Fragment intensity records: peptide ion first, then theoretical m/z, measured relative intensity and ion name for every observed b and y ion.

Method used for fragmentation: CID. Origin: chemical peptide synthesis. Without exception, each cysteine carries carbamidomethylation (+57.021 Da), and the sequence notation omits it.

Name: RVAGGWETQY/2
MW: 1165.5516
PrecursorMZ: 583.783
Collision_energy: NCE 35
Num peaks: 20
182.081 11 y1
256.177 5 b2
310.140 15 y2
314.172 2 b6 2+
327.214 13 b3
378.693 7 b7 2+
384.235 4 b4
411.187 22 y3
429.217 49 b8 2+
441.257 8 b5
493.246 100 b9 2+
540.230 12 y4
627.336 31 b6
726.309 4 y5
756.379 82 b7
783.331 2 y6
840.352 8 y7
857.426 45 b8
911.389 7 y8
985.485 51 b9

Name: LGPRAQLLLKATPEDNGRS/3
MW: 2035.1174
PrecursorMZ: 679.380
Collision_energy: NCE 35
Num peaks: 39
217.111 3 y4 2+
248.156 1 b5 2+
262.151 1 y2
268.166 1 b3
312.185 1 b6 2+
319.172 1 y3
339.146 1 y6 2+
368.727 3 b7 2+
387.672 5 y7 2+
424.267 1 b4
425.269 5 b8 2+
433.215 12 y4
438.196 1 y8 2+
495.304 1 b5
537.762 8 y10 2+
545.858 5 b10 2+
548.242 4 y5
581.377 24 b11 2+
594.304 5 y11 2+
623.362 100 b6
631.901 29 b12 2+
650.846 6 y12 2+
707.388 1 y13 2+
736.446 8 b7
771.418 1 y14 2+
774.338 48 y7
802.462 14 b15 2+
849.531 17 b8
859.483 4 b16 2+
875.385 25 y8
887.994 1 b17 2+
946.422 24 y9
962.615 30 b9
966.045 2 b18 2+
1074.517 4 y10
1090.709 5 b10
1161.747 1 b11
1187.601 1 y11
1262.794 1 b12

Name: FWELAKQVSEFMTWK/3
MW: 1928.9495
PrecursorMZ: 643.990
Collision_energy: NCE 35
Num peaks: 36
283.144 1 y4 2+
333.192 3 y2
334.155 20 b2
356.678 4 y5 2+
388.211 1 b6 2+
421.199 1 y6 2+
434.240 8 y3
452.240 6 b7 2+
463.198 8 b3
464.715 6 y7 2+
501.774 8 b8 2+
514.250 4 y8 2+
545.290 7 b9 2+
565.280 12 y4
576.282 8 b4
578.279 5 y9 2+
609.811 8 b10 2+
647.319 2 b5
677.845 17 y11 2+
683.346 6 b11 2+
712.349 20 y5
734.387 26 y12 2+
748.866 2 b12 2+
775.414 4 b6
798.908 100 y13 2+
799.390 100 b13 2+
841.391 15 y6
891.948 10 y14 2+
903.472 8 b7
928.423 24 y7
1002.541 5 b8
1027.492 5 y8
1089.573 1 b9
1155.550 2 y9
1218.615 1 b10
1354.682 1 y11

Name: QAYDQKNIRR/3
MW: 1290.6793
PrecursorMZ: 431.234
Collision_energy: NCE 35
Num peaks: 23
166.114 1 y2 2+
175.119 6 y1
200.103 2 b2
279.677 5 y4 2+
331.220 2 y2
343.725 3 y5 2+
363.166 2 b3
367.677 1 b6 2+
407.754 100 y6 2+
424.698 4 b7 2+
444.304 1 y3
465.267 10 y7 2+
478.193 3 b4
481.241 1 b8 2+
546.799 44 y8 2+
558.347 2 y4
559.291 5 b9 2+
582.318 8 y9 2+
606.252 1 b5
686.442 1 y5
734.347 1 b6
814.501 1 y6
961.474 1 b8

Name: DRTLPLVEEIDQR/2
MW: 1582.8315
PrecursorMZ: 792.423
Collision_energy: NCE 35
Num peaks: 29
272.135 1 b2
303.178 62 y2
373.183 1 b3
398.240 1 b7 2+
418.204 1 y3
486.267 2 b4
501.267 1 y8 2+
527.282 1 b9 2+
531.289 4 y4
549.793 1 y9 2+
583.320 1 b5
606.335 1 y10 2+
641.338 1 b11 2+
656.859 1 y11 2+
660.331 5 y5
696.404 2 b6
705.367 1 b12 2+
734.910 72 y12 2+
795.472 1 b7
888.442 2 y7
924.515 7 b8
1001.526 1 y8
1053.557 8 b9
1098.579 10 y9
1166.642 17 b10
1211.663 2 y10
1281.668 100 b11
1312.711 4 y11
1409.727 2 b12

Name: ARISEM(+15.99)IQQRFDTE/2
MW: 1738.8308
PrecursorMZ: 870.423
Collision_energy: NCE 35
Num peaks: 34
249.108 1 y2
341.230 1 b3
364.135 1 y3
409.215 1 b7 2+
428.262 1 b4
462.215 1 y7 2+
473.245 1 b8 2+
511.203 1 y4
518.757 1 y8 2+
537.274 1 b9 2+
557.304 9 b5
592.274 1 y9 2+
615.325 4 b10 2+
656.796 2 y10 2+
667.305 4 y5
688.859 2 b11 2+
700.312 3 y11 2+
704.340 1 b6
746.372 100 b12 2+
756.854 2 y12 2+
795.363 6 y6
796.896 8 b13 2+
817.424 4 b7
834.904 2 y13 2+
923.422 2 y7
945.482 3 b8
1036.506 2 y8
1073.541 1 b9
1183.541 5 y9
1229.642 1 b10
1312.584 1 y10
1376.710 1 b11
1399.616 1 y11
1512.700 1 y12

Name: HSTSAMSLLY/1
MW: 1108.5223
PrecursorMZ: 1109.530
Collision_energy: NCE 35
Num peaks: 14
326.146 1 b3
408.249 1 y3
413.178 1 b4
484.215 2 b5
495.281 1 y4
615.255 7 b6
626.322 1 y5
697.359 1 y6
702.288 5 b7
784.391 1 y7
815.372 26 b8
885.439 1 y8
928.456 100 b9
972.471 1 y9